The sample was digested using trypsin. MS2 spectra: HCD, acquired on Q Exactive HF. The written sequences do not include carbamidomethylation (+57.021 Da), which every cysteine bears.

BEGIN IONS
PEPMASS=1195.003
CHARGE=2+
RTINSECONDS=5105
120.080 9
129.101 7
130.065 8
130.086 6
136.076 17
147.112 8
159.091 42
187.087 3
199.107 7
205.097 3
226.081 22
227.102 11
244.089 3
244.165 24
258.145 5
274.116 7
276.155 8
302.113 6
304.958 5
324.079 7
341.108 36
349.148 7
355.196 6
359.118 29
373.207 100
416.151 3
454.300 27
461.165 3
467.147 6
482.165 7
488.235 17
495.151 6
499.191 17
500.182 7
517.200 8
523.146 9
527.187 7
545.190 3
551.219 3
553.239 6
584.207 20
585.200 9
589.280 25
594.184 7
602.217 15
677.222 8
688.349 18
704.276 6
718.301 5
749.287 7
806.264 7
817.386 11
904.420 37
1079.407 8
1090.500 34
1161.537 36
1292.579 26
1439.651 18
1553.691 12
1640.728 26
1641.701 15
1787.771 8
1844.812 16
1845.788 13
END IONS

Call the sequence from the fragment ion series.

The precursor's neutral mass is 2387.991 Da, given m/z 1195.003 and charge 2+.

Reading the y ions from the C-terminus, with water plus a proton (19.018) as the start:
y1 147.112: +128.094 = K
y2 276.155: +129.043 = E
y3 373.207: +97.052 = P
y4 488.235: +115.028 = D
y5 589.280: +101.045 = T
y6 688.349: +99.069 = V
y7 817.386: +129.037 = E
y8 904.420: +87.034 = S
y9 1090.500: +186.080 = W
y10 1161.537: +71.037 = A
y11 1292.579: +131.042 = M
y12 1439.651: +147.072 = F
y13 1553.691: +114.040 = N
y14 1640.728: +87.037 = S
y16 1844.812: +204.084 = a gap that fits F + G (order open)
What is left from the last y ion to MH+: 544.19 = a stretch of undetermined residues

The b ladder begins at 1.007 (a proton) and is read from the N-terminus:
b2 244.089: +243.082 = a gap that fits D + Q, or E + N, or G + W (order open)
b3 359.118: +115.029 = D
b4 545.190: +186.072 = W
b5 602.217: +57.027 = G
b6 749.287: +147.070 = F

What the steps support is {243.082}DWGFSNFMAWSEVTDPEK; they leave the rest open.

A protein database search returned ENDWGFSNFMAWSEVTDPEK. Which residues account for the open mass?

EN accounts for the 243.082 gap (calc. 243.086).
Whole peptide: calculated 2388.000 Da, measured 2387.991.

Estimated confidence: secure
Ions assigned: 120.080 (Imm-F), 129.101 (y(1)-H2O), 130.086 (y(1)-NH3), 147.112 (y(1)), 159.091 (Imm-W), 199.107 (int(PE-CO)), 205.097 (int(GF)), 226.081 (b(2)-H2O), 227.102 (int(PE)), 244.089 (b(2)), 258.145 (y(2)-H2O), 274.116 (int(WS)), 276.155 (y(2)), 302.113 (int(DW)), 341.108 (b(3)-H2O), 349.148 (int(FSN)), 355.196 (y(3)-H2O), 359.118 (b(3)), 373.207 (y(3)), 416.151 (int(NDW)), 488.235 (y(4)), 517.200 (a(4)), 527.187 (b(4)-H2O), 545.190 (b(4)), 584.207 (b(5)-H2O), 589.280 (y(5)), 602.217 (b(5)), 688.349 (y(6)), 749.287 (b(6)), 817.386 (y(7)), 904.420 (y(8)), 1079.407 (b(9)-H2O), 1090.500 (y(9)), 1161.537 (y(10)), 1292.579 (y(11)), 1439.651 (y(12)), 1553.691 (y(13)), 1640.728 (y(14)), 1787.771 (y(15)), 1844.812 (y(16))